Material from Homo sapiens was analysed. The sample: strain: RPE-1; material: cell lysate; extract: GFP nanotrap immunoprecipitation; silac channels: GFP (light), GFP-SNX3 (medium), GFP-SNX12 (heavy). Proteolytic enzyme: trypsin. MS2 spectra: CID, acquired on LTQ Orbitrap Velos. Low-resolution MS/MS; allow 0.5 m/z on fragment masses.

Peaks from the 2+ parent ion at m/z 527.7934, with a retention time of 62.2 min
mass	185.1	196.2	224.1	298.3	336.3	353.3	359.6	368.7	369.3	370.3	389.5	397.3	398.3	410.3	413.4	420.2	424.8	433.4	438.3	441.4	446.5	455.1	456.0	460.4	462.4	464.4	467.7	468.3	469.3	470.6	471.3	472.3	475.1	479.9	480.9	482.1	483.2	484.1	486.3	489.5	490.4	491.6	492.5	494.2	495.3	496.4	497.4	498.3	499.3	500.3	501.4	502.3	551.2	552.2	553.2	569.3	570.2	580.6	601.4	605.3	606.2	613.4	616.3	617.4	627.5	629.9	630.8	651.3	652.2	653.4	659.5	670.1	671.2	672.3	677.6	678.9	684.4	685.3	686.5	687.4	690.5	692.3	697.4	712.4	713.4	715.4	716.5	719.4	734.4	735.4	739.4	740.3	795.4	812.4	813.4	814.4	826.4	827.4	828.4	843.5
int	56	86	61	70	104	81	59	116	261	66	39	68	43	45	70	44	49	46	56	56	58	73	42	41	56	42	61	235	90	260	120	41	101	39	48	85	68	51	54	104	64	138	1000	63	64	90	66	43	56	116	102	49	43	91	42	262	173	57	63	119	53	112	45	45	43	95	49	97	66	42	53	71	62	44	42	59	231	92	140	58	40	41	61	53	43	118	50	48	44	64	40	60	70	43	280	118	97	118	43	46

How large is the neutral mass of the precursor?
Applying (m/z − 1.00728) × 2 yields 1053.572 Da.

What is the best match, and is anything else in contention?
QLEDTVALR[Label:13C(6)15N(4)]
Confidence: 99%

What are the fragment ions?
  185.1 y1
  298.3 y2
  369.3 y3
  468.3 y4
  684.4 y6
  813.4 y7
  795.4 y7-H2O
  224.1 b2-H2O
  353.3 b3-H2O
  739.4 b7-H2O
  740.3 b7-NH3
  569.3 y5 or b5-H2O
  370.3 y3 isotope
  469.3 y4 isotope
  685.3 y6 isotope
  814.4 y7 isotope

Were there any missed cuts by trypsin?
No, none.